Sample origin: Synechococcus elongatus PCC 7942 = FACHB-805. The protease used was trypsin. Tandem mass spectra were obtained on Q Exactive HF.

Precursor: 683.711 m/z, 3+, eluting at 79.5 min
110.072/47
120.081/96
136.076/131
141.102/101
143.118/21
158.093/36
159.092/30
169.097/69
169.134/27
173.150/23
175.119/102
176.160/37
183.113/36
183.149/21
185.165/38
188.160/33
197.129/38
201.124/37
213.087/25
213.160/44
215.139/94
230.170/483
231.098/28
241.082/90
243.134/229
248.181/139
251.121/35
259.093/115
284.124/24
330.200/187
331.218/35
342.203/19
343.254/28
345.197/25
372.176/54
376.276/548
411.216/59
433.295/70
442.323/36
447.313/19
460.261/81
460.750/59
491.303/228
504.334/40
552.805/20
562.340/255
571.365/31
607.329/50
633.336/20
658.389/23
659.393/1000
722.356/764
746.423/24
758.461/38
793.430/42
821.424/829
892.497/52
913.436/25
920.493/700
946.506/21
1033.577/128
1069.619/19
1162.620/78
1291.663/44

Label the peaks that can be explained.
y1 +K(+229.16)	376.28
y2 +D	491.30
y3 +A	562.34
y4 +P	659.39
y4^2	330.20
y5 +V	758.46
b1 +(+229.16)-T	331.22
b2 +E	460.26
b3 +F	607.33
b4 +D	722.36
b5 +V	821.42
b6 +V	920.49
b7 +L	1033.58
b8 +E	1162.62
b9 +E	1291.66
a5	793.43
a6	892.50
internal PA-28	141.10
internal PA	169.10
internal VP-28	169.13
internal VL-28	185.17
internal VP	197.13
internal VL	213.16
internal LE-28	215.14
internal EE-28	231.10
internal EE-18	241.08
internal LE	243.13
internal EE	259.09
internal PAD	284.12
internal VLE	342.20
internal LEE	372.18
imm. F	120.08
intact tag	230.17

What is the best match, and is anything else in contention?
(+229.16)-TEFDVVLEEVPADK(+229.16) (99%)